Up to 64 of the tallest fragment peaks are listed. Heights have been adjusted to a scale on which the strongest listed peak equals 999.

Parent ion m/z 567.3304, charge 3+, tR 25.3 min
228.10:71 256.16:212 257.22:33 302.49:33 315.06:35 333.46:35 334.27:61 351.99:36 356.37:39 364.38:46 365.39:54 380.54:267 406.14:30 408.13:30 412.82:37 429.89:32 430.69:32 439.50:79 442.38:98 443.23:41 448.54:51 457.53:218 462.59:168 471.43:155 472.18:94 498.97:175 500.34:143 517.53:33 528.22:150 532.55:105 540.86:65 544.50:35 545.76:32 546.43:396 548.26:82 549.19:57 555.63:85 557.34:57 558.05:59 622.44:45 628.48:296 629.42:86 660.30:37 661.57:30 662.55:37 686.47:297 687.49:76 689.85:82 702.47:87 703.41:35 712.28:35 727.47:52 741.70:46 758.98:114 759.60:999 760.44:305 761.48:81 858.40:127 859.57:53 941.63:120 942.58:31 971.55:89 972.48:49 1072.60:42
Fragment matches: y7 at 759.60, y7++ at 380.54, y8 at 858.40, y8++ at 429.89, y9 at 971.55, y10 at 1072.60, b2 at 256.16, b4 at 500.34, b5 at 628.48, b8 at 941.63, b8++ at 471.43, b10++ at 555.63, b8-H2O++ at 462.59, b10-H2O++ at 546.43, y4-H2O or a4 at 472.18, b5 isotope at 629.42, y7 isotope at 760.44, y8 isotope at 859.57, b8 isotope at 942.58, y9 isotope at 972.48
Possible identities:
  RVPM(+15.99)KTLVPATETIK [confident]
Modified residues: oxidation on M4 | Molecular formula: C75H134N20O22S | Theoretical neutral mass: 1698.9702 Da | Matched intensity: 56% | Bonds covered: 7 of 14 | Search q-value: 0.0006 | Protein match: Prosaposin (Psap, Q61207) | Residues: 278-292 | Measured neutral mass: 1698.969 Da | Order taken from the database: R1-V2, P3-M4, P9-A10, T11-K15

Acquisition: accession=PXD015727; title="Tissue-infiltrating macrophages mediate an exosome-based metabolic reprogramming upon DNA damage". Sample from Mus musculus. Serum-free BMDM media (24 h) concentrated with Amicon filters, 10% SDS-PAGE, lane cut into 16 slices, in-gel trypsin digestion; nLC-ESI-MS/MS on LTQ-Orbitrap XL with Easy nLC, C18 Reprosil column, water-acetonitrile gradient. Experimental condition: run type: fraction series; material: bone marrow-derived macrophage conditioned medium; medium: serum-free medium; time: 24 hours culture; extract: SDS-PAGE gel slices, in-gel trypsin digest. Digested with trypsin. Fragment tolerance: 0.5 m/z.